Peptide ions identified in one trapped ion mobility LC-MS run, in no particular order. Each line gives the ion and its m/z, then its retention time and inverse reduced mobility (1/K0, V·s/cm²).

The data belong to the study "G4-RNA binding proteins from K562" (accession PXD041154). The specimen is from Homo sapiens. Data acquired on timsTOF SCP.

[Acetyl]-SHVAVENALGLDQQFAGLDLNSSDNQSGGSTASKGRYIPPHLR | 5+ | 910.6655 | 31.6 min | 1.078
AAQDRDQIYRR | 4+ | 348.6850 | 8.5 min | 0.676
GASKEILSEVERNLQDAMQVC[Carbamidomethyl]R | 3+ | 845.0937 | 38.7 min | 0.939
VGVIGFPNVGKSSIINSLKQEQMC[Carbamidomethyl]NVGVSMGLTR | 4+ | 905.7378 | 37.2 min | 1.103
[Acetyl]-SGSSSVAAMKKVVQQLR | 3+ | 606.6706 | 29.8 min | 0.891
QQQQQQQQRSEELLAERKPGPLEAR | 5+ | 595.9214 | 16.7 min | 0.865
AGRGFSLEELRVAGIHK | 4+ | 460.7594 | 24.1 min | 0.743
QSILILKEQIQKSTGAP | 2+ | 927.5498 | 27.6 min | 1.157
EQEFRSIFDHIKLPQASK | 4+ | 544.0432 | 30.2 min | 0.763
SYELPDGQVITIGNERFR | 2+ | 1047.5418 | 31.7 min | 1.171
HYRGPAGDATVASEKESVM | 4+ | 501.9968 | 15.6 min | 0.839
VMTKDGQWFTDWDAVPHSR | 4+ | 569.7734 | 29.5 min | 0.842
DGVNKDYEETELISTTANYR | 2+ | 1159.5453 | 26.9 min | 1.214
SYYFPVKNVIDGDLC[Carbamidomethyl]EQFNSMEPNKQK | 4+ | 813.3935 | 35.4 min | 0.981
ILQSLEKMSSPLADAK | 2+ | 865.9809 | 26.1 min | 1.110
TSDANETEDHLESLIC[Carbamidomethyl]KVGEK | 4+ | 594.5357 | 30.0 min | 0.853
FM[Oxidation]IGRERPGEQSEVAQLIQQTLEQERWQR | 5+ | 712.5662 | 37.4 min | 0.935
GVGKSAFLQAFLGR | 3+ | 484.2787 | 33.8 min | 0.738
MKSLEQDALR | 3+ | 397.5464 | 16.1 min | 0.744
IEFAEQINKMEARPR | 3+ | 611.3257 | 22.6 min | 0.872
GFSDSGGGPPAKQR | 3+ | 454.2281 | 9.0 min | 0.732
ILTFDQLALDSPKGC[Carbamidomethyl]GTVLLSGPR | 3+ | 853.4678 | 36.5 min | 0.971
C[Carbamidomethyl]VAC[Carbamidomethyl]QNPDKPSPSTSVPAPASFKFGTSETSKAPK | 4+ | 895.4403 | 19.9 min | 1.073
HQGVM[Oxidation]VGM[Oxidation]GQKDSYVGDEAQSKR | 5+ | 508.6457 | 11.1 min | 0.829
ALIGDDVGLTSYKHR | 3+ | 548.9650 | 20.3 min | 0.802
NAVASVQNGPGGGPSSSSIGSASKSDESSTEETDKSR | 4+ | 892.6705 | 14.2 min | 1.040
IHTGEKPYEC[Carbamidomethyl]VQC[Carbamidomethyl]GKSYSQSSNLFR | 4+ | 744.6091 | 18.7 min | 0.964
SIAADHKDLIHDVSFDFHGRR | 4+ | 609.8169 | 22.1 min | 0.875
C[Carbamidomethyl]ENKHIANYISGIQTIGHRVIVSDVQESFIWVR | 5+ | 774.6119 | 39.9 min | 0.987
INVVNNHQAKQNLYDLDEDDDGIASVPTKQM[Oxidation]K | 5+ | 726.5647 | 21.9 min | 0.979
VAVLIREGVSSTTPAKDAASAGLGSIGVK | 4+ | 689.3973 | 27.4 min | 0.965
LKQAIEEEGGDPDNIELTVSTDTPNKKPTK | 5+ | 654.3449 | 20.1 min | 0.887
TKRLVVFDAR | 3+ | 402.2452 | 15.8 min | 0.744
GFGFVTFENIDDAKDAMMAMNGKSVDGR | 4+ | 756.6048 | 39.4 min | 0.951
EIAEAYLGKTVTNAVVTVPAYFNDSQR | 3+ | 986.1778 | 38.7 min | 1.212